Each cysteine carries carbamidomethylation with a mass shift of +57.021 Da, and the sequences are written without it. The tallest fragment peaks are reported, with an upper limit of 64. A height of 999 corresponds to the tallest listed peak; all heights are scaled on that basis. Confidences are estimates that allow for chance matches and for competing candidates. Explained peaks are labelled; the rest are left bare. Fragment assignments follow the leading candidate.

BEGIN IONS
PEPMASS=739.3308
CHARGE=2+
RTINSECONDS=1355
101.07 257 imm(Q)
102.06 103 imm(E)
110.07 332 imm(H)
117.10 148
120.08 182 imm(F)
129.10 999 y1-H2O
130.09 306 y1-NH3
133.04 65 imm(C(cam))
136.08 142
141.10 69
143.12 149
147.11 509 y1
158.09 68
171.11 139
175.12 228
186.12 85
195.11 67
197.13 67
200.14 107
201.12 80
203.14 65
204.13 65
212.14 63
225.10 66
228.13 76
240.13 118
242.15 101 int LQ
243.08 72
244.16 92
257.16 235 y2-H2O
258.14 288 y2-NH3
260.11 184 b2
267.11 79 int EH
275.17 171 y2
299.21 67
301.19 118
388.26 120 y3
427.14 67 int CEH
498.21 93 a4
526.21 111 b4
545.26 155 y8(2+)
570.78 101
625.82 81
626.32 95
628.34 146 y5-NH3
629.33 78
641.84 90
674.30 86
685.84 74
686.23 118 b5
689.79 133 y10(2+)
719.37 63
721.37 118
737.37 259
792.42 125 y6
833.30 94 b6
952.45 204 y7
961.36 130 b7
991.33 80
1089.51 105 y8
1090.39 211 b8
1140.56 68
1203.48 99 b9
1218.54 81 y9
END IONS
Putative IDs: {"VCEHCFQELQK": "firm"}
Chemical formula: C62H96N18O20S2; Monoisotopic mass: 1476.6490 Da; Precursor error: -1.3 ppm; Bonds covered: 10 of 10; From protein: FYVE, RhoGEF and PH domain-containing protein 6 (FGD6, Q6ZV73); Position in protein: 1272-1282; Stretches of unproven order: none

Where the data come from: Sample from Homo sapiens. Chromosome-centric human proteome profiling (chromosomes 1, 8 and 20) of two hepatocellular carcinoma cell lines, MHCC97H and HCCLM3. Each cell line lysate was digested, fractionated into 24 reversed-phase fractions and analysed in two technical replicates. Conditions of this sample: run type: fraction series; strain: MHCC97H; material: cells; health: hepatocellular carcinoma; method: Q Exactive, data-dependent LC-MS/MS. Tandem mass spectra were obtained by HCD.